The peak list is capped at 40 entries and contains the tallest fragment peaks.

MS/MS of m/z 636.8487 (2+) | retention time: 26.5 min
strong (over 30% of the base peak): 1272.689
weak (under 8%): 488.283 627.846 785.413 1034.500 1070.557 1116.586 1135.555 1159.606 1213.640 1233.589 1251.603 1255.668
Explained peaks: y4 = 488.283 | y10 = 1116.586 | b7 = 785.413 | b9 = 1070.557 | prec-H2O²⁺ = 627.846 | prec = 1272.689
Matches:
  RPTTLSEERAL | good
Formula: C53H93N17O19; Share of listed intensity explained: 80%; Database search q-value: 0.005; Protein's organism: Homo sapiens; Measured neutral mass: 1271.683 Da; Residues the ladder does not order: P2-E7, E8-R9, A10-L11

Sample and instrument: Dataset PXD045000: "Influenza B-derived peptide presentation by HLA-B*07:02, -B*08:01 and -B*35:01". Source species: Homo sapiens. Recorded for this sample: strain: C1R.B*07:02; material: B-lymphoblastoid cells; genotype: transfected with HLA-B*07:02; treatment: uninfected; extract: HLA class I peptides immunopurified with W6/32 antibody; fraction: pool 2. Protease treatment was omitted before the peptides were measured. Measured on Q Exactive.